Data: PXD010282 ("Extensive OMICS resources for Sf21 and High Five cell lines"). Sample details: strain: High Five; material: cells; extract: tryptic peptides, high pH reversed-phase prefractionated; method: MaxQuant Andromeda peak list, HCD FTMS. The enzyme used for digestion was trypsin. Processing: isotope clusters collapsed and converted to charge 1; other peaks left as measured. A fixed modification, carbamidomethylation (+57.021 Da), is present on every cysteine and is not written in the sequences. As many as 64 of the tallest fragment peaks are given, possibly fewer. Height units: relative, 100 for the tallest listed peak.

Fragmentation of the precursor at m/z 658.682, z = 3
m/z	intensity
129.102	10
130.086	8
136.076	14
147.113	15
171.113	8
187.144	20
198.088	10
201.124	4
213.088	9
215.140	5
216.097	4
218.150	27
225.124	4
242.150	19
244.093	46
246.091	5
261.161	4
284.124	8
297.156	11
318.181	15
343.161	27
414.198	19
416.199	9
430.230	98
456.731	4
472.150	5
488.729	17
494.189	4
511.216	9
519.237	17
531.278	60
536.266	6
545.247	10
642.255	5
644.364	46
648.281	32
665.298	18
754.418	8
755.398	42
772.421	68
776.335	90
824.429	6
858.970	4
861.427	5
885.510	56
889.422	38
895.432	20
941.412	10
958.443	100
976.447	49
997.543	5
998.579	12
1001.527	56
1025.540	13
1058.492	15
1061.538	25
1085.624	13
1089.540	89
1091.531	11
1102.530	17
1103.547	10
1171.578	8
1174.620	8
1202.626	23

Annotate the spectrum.
y1 +K (147.11), y2 +A (218.15), y4 +PD (430.23), y5 +T (531.28), y6 +I (644.36), y7 +Q (772.42), y8 +I (885.51), y9 +L (998.58), y10 +S (1085.62), b4 (519.24), b5 +E (648.28), b6 +Q (776.34), b7 +L (889.42), b8 +S (976.45), b8^2+ (488.73), b9 +L (1089.54), b10 +I (1202.63), y1-H2O (129.10), y1-NH3 (130.09), y2-NH3 (201.12), y7-H2O (754.42), y7-NH3 (755.40), b8-H2O (958.44), b9-CH4SO (1025.54), b9-H2O^2+ (536.27), a7 (861.43), a9 (1061.54), a10 (1174.62), int. IT-CO (187.14), int. QS-H2O (198.09), int. PD (213.09), int. IT (215.14), int. QS (216.10), int. QL (242.15), int. PDA (284.12)

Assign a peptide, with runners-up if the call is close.
RQSM(ox)EQLSLIQITPDAK
Est. probability: 0.99